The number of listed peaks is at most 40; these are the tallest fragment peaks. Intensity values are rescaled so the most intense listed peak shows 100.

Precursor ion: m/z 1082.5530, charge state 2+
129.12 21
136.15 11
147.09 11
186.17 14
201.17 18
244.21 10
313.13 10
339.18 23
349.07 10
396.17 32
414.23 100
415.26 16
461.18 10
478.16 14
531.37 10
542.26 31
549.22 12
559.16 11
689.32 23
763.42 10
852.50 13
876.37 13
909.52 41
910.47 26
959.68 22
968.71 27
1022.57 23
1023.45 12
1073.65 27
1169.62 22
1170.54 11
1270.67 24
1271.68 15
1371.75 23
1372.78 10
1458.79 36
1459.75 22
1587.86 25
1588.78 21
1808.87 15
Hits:
1. EVQGYESTTFLGYFKPGIK | 99%
Elemental formula: C102H150N22O30
Theoretical neutral mass: 2163.0888 Da
Error: +1.2 ppm
Precursor neutral mass: 2163.091 Da
Residues the ladder does not order: E1-V2, Q3-Y5, Y13-F14, P16-I18
Explained peaks:
y1-18: 129.12
imm(Y): 136.15
y1: 147.09
a2: 201.17
b3-18: 339.18
b4-18 or y4-18: 396.17
y4: 414.23
y4 iso1: 415.26
y5: 542.26
a5: 549.22
b5-18: 559.16
y6 or b6-17: 689.32
y7: 852.50
b8-18: 876.37
y8: 909.52
y8 iso1: 910.47
y17-18^2+: 959.68
y17^2+: 968.71
y9: 1022.57
y9 iso1: 1023.45
prec-18^2+: 1073.65
y10: 1169.62
y10 iso1: 1170.54
y11: 1270.67
y11 iso1: 1271.68
y12: 1371.75
y12 iso1: 1372.78
y13: 1458.79
y13 iso1: 1459.75
y14: 1587.86
y14 iso1: 1588.78

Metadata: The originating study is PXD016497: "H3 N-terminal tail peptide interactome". Organism: Xenopus laevis. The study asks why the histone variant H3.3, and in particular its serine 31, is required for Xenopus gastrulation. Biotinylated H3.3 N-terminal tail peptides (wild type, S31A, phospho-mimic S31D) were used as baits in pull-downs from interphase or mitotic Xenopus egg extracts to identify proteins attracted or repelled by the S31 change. Sample details: material: egg extract; extract: biotinylated H3.3 N-terminal tail peptide pull-down, streptavidin beads. Digested with trypsin. MS/MS on Orbitrap Fusion, fragmentation by HCD. The fragment scans are low resolution (about ±0.5 m/z).